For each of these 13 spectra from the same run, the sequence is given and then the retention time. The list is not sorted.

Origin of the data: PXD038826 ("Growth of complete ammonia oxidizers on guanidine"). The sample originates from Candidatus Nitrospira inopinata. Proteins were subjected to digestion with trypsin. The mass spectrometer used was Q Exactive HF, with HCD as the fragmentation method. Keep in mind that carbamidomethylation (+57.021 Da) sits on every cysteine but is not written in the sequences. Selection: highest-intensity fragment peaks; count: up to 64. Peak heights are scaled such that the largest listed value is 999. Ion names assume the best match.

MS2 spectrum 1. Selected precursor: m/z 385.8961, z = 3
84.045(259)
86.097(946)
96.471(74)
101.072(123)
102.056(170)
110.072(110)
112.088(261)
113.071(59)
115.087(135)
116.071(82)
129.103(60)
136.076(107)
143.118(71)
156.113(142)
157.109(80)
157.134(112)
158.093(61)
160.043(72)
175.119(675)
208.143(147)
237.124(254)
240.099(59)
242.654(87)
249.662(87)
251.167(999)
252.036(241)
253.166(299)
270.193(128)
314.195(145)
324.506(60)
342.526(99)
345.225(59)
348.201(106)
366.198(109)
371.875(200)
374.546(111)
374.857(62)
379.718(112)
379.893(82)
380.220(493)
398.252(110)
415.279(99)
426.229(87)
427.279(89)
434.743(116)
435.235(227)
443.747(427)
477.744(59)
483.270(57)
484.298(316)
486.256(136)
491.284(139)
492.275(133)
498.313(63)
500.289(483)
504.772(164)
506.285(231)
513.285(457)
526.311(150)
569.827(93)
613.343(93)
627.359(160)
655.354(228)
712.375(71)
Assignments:
175.119 → y(1) +R
251.167 → y(4)++ +GLR
379.718 → y(6)++ +QE
443.747 → y(7)++ +Q
348.201 → y(8)+++ +R
270.193 → b(2) +LR
398.252 → b(3) +Q
526.311 → b(4) +Q
655.354 → b(5) +E
712.375 → b(6) +G
491.284 → b(8)++ +LR
157.109 → y(1)-H2O
158.093 → y(1)-NH3
314.195 → y(2)-NH3
427.279 → y(3)-NH3
484.298 → y(4)-NH3
242.654 → y(4)-NH3++
613.343 → y(5)-NH3
434.743 → y(7)-H2O++
435.235 → y(7)-NH3++
513.285 → y(8)-NH3++
253.166 → b(2)-NH3
498.313 → a(4)
627.359 → a(5)
379.893 → precursor-H2O+++
380.220 → precursor-NH3+++
84.045 → immonium E-H2O
86.097 → immonium L/I
101.072 → immonium Q
102.056 → immonium E
112.088 → immonium R-NH3
Peptide matches:
* LRQQEGLRR 99%
tR = 9.2 min

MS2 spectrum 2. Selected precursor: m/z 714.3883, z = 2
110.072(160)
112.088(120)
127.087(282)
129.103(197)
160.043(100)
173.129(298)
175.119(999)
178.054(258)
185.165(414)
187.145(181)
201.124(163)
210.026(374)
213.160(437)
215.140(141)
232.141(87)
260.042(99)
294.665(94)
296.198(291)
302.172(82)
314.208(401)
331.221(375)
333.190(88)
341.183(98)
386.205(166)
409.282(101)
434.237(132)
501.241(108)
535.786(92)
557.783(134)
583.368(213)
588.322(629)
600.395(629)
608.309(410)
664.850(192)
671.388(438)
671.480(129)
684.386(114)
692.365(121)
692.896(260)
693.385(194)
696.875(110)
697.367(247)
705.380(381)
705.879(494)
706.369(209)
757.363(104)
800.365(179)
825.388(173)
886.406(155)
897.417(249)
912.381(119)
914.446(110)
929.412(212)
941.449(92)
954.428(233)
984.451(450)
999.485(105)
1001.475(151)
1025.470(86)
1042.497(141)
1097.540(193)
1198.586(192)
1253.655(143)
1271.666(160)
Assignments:
175.119 → y(1) +R
331.221 → y(2) +R
588.322 → y(4) +QE
914.446 → y(8)
1001.475 → y(9) +S
501.241 → y(9)++
557.783 → y(10)++ +I
608.309 → y(11)++ +T
664.850 → y(12)++ +L
213.160 → b(2) +VL
314.208 → b(3) +T
1097.540 → b(11)
1253.655 → b(12) +R
897.417 → y(8)-NH3
984.451 → y(9)-NH3
1198.586 → y(11)-NH3
296.198 → b(3)-H2O
409.282 → b(4)-H2O
185.165 → a(2)
705.380 → precursor-H2O++
705.879 → precursor-NH3++
173.129 → int(IS-CO)
187.145 → int(LT-CO)
201.124 → int(IS)
215.140 → int(LT)
302.172 → int(TIS)
112.088 → immonium R-NH3
Peptide matches:
* VLTISGGPDQERR 99%
tR = 17.1 min

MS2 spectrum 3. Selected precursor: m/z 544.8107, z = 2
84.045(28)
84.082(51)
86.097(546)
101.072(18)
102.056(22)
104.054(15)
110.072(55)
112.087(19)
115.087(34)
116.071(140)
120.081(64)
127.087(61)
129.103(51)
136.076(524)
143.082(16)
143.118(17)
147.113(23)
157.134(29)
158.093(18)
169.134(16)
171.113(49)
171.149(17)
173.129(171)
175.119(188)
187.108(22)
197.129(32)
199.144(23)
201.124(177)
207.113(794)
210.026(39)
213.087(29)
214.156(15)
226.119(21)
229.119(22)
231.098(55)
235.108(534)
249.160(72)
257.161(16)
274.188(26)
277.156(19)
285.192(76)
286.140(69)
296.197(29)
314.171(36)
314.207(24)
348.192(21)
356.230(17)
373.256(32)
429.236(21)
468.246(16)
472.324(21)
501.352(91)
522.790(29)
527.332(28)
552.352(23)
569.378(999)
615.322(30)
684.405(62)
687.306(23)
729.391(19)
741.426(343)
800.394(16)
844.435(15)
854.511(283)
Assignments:
175.119 → y(1) +R
274.188 → y(2) +V
373.256 → y(3) +V
472.324 → y(4) +V
569.378 → y(5) +P
285.192 → y(5)++
684.405 → y(6) +D
741.426 → y(7) +G
854.511 → y(8) +L
235.108 → b(2) +AY
348.192 → b(3) +L
158.093 → y(1)-NH3
257.161 → y(2)-NH3
356.230 → y(3)-NH3
552.352 → y(5)-NH3
207.113 → a(2)
143.118 → int(LG-CO)
169.134 → int(PV-CO)
171.113 → int(LG)
171.149 → int(VV-CO)
197.129 → int(PV)
199.144 → int(VV)
213.087 → int(DP)
249.160 → int(YL-CO)
277.156 → int(YL)
286.140 → int(LGD)
296.197 → int(PVV)
86.097 → immonium L/I
112.087 → immonium R-NH3
136.076 → immonium Y
Peptide matches:
* AYLGDPVVVR 99%
tR = 30.6 min

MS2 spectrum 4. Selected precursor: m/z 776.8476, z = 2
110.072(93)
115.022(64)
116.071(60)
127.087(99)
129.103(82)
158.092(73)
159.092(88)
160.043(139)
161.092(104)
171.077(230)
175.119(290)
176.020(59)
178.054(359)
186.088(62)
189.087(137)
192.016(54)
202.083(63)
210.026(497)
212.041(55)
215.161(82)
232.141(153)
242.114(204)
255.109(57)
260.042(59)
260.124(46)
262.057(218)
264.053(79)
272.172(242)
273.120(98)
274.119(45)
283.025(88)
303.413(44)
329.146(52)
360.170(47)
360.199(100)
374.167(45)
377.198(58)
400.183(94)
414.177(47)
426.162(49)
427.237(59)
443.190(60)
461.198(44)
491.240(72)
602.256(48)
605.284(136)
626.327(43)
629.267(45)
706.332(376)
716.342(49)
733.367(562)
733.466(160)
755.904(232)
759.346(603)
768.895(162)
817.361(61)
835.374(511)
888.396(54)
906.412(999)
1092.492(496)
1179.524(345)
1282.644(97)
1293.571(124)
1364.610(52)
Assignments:
175.119 → y(1) +R
232.141 → y(2) +G
360.199 → y(3) +Q
491.240 → y(4) +M
605.284 → y(5) +N
706.332 → y(6) +T
835.374 → y(7) +E
906.412 → y(8) +A
1092.492 → y(9) +W
1179.524 → y(10) +S
1293.571 → y(11) +N
1364.610 → y(12) +A
189.087 → b(2) +TS
260.124 → b(3) +A
374.167 → b(4) +N
461.198 → b(5) +S
158.092 → y(1)-NH3
817.361 → y(7)-H2O
888.396 → y(8)-H2O
171.077 → b(2)-H2O
242.114 → b(3)-H2O
443.190 → b(5)-H2O
629.267 → b(6)-H2O
161.092 → a(2)
186.088 → int(AN)
202.083 → int(NS)
255.109 → int(SAN-H2O)
273.120 → int(SAN)
274.119 → int(SW)
159.092 → immonium W
Peptide matches:
* TSANSWAETNMQGR 99%
tR = 22.8 min

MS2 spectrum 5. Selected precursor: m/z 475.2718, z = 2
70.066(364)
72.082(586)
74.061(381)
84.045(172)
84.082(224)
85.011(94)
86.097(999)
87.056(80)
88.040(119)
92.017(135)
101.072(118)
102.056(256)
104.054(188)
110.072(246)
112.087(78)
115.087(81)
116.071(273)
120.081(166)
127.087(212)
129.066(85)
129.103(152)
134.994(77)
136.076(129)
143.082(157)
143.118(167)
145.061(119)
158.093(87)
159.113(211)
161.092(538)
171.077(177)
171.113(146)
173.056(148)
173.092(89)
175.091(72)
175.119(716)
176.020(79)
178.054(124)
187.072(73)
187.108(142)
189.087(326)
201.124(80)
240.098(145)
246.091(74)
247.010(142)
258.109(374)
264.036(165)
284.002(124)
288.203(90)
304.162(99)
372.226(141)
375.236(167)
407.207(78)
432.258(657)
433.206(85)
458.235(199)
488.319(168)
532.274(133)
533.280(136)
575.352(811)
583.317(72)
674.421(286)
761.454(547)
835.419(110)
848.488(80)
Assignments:
175.119 → y(1) +R
288.203 → y(2) +L
375.236 → y(3) +S
488.319 → y(4) +L
575.352 → y(5) +S
674.421 → y(6) +V
761.454 → y(7) +S
848.488 → y(8) +S
189.087 → b(2) +TS
158.093 → y(1)-NH3
372.226 → y(7)-H2O++
171.077 → b(2)-H2O
258.109 → b(3)-H2O
74.061 → a(1)
161.092 → a(2)
159.113 → int(SV-CO)
187.108 → int(SV)
201.124 → int(SL)
72.082 → immonium V
86.097 → immonium L/I
112.087 → immonium R-NH3
Peptide matches:
* TSSVSLSLR 99%
tR = 23.0 min

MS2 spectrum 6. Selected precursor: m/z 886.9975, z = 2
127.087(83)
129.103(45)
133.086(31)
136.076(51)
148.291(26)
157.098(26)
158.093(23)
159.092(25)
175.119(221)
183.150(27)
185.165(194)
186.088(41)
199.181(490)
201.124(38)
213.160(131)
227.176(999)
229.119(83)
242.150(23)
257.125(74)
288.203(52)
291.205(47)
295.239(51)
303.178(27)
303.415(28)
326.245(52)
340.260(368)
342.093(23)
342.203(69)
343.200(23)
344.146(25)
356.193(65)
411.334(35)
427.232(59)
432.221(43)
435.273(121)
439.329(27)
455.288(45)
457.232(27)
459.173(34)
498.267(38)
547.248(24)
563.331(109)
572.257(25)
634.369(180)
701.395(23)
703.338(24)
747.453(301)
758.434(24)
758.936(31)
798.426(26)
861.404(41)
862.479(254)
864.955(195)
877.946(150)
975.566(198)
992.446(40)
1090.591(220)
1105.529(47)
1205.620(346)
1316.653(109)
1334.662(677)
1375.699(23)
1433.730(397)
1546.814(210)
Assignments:
175.119 → y(1) +R
288.203 → y(2) +I
435.273 → y(3) +F
563.331 → y(4) +Q
634.369 → y(5) +A
747.453 → y(6) +L
862.479 → y(7) +D
975.566 → y(8) +L
1090.591 → y(9) +D
1205.620 → y(10) +D
1334.662 → y(11) +E
1433.730 → y(12) +V
1546.814 → y(13) +L
227.176 → b(2) +IL
340.260 → b(3) +L
439.329 → b(4) +V
798.426 → b(7) +EDD
158.093 → y(1)-NH3
1316.653 → y(11)-H2O
199.181 → a(2)
411.334 → a(4)
185.165 → int(LV-CO)
201.124 → int(VE-CO)
213.160 → int(LV)
229.119 → int(VE)
326.245 → int(LLV)
342.203 → int(LVE)
344.146 → int(VED)
455.288 → int(LLVE)
457.232 → int(LVED)
459.173 → int(VEDD)
Peptide matches:
* ILLVEDDLDLAQFIR 99%
tR = 71.1 min

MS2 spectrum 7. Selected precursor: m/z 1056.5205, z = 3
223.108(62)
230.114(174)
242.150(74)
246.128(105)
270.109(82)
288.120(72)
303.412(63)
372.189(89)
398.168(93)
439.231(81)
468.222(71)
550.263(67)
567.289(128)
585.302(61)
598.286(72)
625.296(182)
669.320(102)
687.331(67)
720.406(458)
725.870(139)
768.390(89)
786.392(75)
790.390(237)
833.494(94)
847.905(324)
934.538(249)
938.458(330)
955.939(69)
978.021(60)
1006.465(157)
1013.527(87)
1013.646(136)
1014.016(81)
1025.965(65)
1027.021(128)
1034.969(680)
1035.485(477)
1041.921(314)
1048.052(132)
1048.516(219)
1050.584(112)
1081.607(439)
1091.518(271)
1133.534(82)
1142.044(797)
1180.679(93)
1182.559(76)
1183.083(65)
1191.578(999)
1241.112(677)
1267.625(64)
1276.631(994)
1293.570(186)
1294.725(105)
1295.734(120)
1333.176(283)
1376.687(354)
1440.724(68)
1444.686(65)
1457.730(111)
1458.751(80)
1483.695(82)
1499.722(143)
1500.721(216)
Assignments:
439.231 → y(3) +YTR
625.296 → y(5) +GE
938.458 → y(8) +ALE
725.870 → y(12)++
790.390 → y(13)++ +E
847.905 → y(14)++ +D
955.939 → y(16)++ +TD
1006.465 → y(17)++ +T
1034.969 → y(18)++ +G
1091.518 → y(19)++ +L
1142.044 → y(20)++ +T
1191.578 → y(21)++ +V
1241.112 → y(22)++ +V
1276.631 → y(23)++ +A
1333.176 → y(24)++ +L
1376.687 → y(25)++ +S
1440.724 → y(26)++ +Q
288.120 → b(3) +GET
687.331 → b(7)
550.263 → y(4)-H2O
1035.485 → y(9)-H2O
1025.965 → y(18)-H2O++
1133.534 → y(20)-NH3++
1267.625 → y(23)-H2O++
270.109 → b(3)-H2O
398.168 → b(4)-H2O
598.286 → b(6)-H2O
669.320 → b(7)-H2O
768.390 → b(8)-H2O
230.114 → int(TQ)
Peptide matches:
* GETQSLAVVTLGTTDDEQRIDALEGEYTR 99%
tR = 53.6 min

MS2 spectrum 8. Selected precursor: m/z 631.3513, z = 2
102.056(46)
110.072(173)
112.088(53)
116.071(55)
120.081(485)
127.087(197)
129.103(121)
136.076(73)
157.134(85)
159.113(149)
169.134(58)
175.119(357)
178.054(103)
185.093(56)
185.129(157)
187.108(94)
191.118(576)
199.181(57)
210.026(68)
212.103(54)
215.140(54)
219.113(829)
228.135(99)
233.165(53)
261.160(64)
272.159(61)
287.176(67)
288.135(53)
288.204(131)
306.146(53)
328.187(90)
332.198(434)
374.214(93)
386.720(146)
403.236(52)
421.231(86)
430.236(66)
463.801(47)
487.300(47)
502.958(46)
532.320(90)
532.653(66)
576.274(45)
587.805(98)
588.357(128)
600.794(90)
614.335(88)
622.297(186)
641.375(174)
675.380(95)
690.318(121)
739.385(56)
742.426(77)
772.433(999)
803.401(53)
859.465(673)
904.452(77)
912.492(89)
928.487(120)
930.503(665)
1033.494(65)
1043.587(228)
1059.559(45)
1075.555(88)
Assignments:
175.119 → y(1) +R
374.214 → y(3) +AQ
487.300 → y(4) +L
675.380 → y(6) +ST
772.433 → y(7) +P
386.720 → y(7)++
859.465 → y(8) +S
430.236 → y(8)++
930.503 → y(9) +A
1043.587 → y(10) +L
219.113 → b(2) +AF
332.198 → b(3) +L
403.236 → b(4) +A
421.231 → y(8)-H2O++
912.492 → y(9)-H2O
191.118 → a(2)
157.134 → int(LA-CO)
185.093 → int(SP)
185.129 → int(LA)
215.140 → int(TL)
233.165 → int(FL-CO)
261.160 → int(FL)
272.159 → int(LAS)
112.088 → immonium R-NH3
120.081 → immonium F
Peptide matches:
* AFLASPSTLAQR 99%
tR = 33.1 min

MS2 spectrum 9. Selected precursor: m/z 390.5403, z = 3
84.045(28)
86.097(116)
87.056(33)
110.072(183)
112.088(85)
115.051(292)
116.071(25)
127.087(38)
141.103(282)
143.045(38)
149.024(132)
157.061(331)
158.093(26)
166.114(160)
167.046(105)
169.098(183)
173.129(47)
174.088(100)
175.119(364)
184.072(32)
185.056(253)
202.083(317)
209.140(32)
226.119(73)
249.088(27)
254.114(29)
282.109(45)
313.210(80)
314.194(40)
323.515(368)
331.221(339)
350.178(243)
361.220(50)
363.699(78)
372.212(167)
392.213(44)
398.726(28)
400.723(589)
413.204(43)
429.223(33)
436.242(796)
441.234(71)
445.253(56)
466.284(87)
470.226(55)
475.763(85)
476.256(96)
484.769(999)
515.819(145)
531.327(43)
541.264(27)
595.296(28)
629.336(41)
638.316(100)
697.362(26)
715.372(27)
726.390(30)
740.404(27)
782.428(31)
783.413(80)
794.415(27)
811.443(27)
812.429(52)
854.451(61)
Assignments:
175.119 → y(1) +R
331.221 → y(2) +R
166.114 → y(2)++
372.212 → y(6)++
400.723 → y(7)++ +G
436.242 → y(8)++ +A
484.769 → y(9)++ +P
323.515 → y(9)+++
202.083 → b(2) +SN
158.093 → y(1)-NH3
313.210 → y(2)-H2O
314.194 → y(2)-NH3
429.223 → y(3)-NH3
629.336 → y(5)-NH3
726.390 → y(6)-NH3
363.699 → y(6)-NH3++
782.428 → y(7)-H2O
783.413 → y(7)-NH3
392.213 → y(7)-NH3++
854.451 → y(8)-NH3
475.763 → y(9)-H2O++
476.256 → y(9)-NH3++
184.072 → b(2)-H2O
185.056 → b(2)-NH3
282.109 → b(3)-NH3
174.088 → a(2)
141.103 → int(PA-CO)
169.098 → int(PA)
226.119 → int(PAG)
413.204 → int(PSID)
86.097 → immonium L/I
87.056 → immonium N
112.088 → immonium R-NH3
Peptide matches:
* SNPAGPSIDRR 99%
tR = 11.1 min

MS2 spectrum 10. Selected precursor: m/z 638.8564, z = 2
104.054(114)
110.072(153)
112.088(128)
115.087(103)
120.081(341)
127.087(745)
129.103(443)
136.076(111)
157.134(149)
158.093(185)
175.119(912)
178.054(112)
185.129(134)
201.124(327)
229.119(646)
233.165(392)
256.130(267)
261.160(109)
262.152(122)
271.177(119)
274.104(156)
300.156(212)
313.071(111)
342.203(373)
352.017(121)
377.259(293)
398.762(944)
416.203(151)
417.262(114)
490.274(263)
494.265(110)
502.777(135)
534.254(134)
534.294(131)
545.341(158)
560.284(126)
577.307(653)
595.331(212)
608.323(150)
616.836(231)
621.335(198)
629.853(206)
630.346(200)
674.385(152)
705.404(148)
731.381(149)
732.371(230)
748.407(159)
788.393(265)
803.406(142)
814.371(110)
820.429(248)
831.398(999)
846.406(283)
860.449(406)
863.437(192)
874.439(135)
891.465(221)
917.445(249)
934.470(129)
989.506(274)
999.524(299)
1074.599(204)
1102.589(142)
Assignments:
175.119 → y(1) +R
545.341 → y(5)
674.385 → y(6) +E
860.449 → y(8) +GE
261.160 → b(2) +FI
417.262 → b(3) +R
732.371 → b(6) +GEE
989.506 → b(9) +ISG
1102.589 → b(10) +L
158.093 → y(1)-NH3
271.177 → y(2)-NH3
999.524 → y(9)-NH3
233.165 → a(2)
1074.599 → a(10)
629.853 → precursor-H2O++
630.346 → precursor-NH3++
112.088 → immonium R-NH3
120.081 → immonium F
Peptide matches:
* FIRGEEISGLR 99%
tR = 23.3 min

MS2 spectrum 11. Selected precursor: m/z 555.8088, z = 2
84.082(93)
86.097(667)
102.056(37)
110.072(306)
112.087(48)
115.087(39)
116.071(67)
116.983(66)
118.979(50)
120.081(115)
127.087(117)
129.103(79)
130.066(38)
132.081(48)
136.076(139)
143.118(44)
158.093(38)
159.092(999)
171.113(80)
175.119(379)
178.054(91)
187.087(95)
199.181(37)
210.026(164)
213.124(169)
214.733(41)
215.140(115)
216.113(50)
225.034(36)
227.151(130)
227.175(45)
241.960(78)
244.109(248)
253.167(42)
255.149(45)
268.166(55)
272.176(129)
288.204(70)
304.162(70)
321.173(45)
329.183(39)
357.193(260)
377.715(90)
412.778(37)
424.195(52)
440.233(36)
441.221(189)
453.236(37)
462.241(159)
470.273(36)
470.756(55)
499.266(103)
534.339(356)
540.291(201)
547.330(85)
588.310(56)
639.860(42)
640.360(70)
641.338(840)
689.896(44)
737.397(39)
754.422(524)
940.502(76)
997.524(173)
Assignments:
175.119 → y(1) +R
304.162 → y(2) +E
441.221 → y(3) +H
540.291 → y(4) +V
641.338 → y(5) +T
321.173 → y(5)++
754.422 → y(6) +L
377.715 → y(6)++
940.502 → y(7) +W
470.756 → y(7)++
997.524 → y(8) +G
499.266 → y(8)++
171.113 → b(2) +LG
357.193 → b(3) +W
470.273 → b(4) +L
158.093 → y(1)-NH3
424.195 → y(3)-NH3
737.397 → y(6)-NH3
462.241 → y(7)-NH3++
143.118 → a(2)
215.140 → int(LT)
216.113 → int(GW-CO)
244.109 → int(GW)
86.097 → immonium L/I
102.056 → immonium E
110.072 → immonium H
112.087 → immonium R-NH3
159.092 → immonium W
Peptide matches:
* LGWLTVHER 99%
tR = 27.5 min

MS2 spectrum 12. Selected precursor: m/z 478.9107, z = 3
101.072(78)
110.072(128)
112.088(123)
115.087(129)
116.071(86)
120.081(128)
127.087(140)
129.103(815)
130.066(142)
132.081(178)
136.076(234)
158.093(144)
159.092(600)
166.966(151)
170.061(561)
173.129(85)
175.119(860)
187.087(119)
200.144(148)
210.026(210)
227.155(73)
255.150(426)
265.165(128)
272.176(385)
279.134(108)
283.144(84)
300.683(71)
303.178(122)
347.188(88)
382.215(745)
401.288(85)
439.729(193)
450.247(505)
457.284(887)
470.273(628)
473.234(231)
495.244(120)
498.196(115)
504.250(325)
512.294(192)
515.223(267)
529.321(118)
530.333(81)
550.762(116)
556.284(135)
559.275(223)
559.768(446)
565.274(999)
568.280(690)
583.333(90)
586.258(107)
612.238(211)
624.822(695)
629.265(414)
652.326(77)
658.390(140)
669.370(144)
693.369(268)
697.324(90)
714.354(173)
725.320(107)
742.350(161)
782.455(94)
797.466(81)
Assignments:
175.119 → y(1) +R
529.321 → y(4) +PTR
265.165 → y(4)++
300.683 → y(5)++ +A
382.215 → y(6)++ +Y
439.729 → y(7)++ +D
504.250 → y(8)++ +E
568.280 → y(9)++ +Q
624.822 → y(10)++ +L
158.093 → y(1)-NH3
512.294 → y(4)-NH3
583.333 → y(5)-NH3
495.244 → y(8)-H2O++
559.275 → y(9)-H2O++
559.768 → y(9)-NH3++
272.176 → a(2)
473.234 → precursor-NH3+++
101.072 → immonium Q
112.088 → immonium R-NH3
136.076 → immonium Y
159.092 → immonium W
Peptide matches:
* WLQEDYAPTRR 99%
tR = 22.8 min

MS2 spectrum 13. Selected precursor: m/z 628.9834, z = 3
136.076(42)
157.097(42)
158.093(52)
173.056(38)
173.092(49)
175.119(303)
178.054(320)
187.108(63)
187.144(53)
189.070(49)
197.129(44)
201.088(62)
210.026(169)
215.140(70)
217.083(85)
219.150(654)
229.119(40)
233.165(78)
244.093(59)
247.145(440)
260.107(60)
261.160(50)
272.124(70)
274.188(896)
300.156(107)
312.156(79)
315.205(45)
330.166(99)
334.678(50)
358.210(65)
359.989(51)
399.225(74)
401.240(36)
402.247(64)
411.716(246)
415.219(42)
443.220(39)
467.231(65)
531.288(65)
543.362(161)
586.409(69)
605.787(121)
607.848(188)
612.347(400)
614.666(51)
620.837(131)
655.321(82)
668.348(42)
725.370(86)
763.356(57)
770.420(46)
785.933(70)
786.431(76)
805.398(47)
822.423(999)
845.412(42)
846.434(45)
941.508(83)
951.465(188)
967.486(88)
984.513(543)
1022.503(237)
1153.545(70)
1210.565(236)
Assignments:
175.119 → y(1) +R
274.188 → y(2) +V
402.247 → y(3) +Q
531.288 → y(4) +E
668.348 → y(5) +H
334.678 → y(5)++
725.370 → y(6) +G
822.423 → y(7) +P
411.716 → y(7)++
951.465 → y(8) +E
1022.503 → y(9) +A
1153.545 → y(10) +M
1210.565 → y(11) +G
605.787 → y(11)++
655.321 → y(12)++ +V
763.356 → y(14)++ +TD
247.145 → b(2) +VF
158.093 → y(1)-NH3
805.398 → y(7)-NH3
467.231 → y(8)-H2O++
219.150 → a(2)
157.097 → int(VG)
173.092 → int(AE-CO)
187.144 → int(LT-CO)
189.070 → int(GM)
197.129 → int(LT-H2O)
201.088 → int(AE)
215.140 → int(LT)
217.083 → int(TD)
233.165 → int(FL-CO)
260.107 → int(GMA)
261.160 → int(FL)
272.124 → int(DVG)
312.156 → int(LTD-H2O)
330.166 → int(LTD)
Peptide matches:
* VFLTDVGMAEPGHEQVR 99%
tR = 35.3 min